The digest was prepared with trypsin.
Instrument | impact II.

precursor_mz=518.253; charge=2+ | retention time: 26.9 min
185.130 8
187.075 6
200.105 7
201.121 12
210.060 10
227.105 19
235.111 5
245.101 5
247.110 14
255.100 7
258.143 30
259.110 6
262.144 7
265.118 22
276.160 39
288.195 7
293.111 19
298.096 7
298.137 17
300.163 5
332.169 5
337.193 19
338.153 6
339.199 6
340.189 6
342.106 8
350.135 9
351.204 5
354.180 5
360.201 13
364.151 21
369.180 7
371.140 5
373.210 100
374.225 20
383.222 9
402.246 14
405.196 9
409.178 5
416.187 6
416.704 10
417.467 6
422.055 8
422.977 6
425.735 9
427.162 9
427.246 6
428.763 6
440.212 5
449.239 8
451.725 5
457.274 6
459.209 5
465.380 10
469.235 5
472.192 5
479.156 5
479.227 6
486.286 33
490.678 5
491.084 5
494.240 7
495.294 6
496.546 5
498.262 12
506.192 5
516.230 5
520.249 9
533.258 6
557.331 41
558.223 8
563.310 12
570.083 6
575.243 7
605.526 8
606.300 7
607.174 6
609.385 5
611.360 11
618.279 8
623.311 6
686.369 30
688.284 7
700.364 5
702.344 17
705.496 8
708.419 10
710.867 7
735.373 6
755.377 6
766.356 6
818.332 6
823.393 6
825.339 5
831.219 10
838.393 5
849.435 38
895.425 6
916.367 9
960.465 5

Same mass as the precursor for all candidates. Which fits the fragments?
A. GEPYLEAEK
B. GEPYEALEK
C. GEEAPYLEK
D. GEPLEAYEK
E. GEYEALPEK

Candidate E: GEYEALPEK.

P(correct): 99%
Fragment matches: 276.160 -> y2, 373.210 -> y3, 486.286 -> y4, 557.331 -> y5, 686.369 -> y6, 849.435 -> y7, 187.075 -> b2, 350.135 -> b3, 258.143 -> y2-H2O, 416.704 -> y7-NH3(2+), 960.465 -> y8-H2O, 340.189 -> internal-LPE, 364.151 -> internal-YEA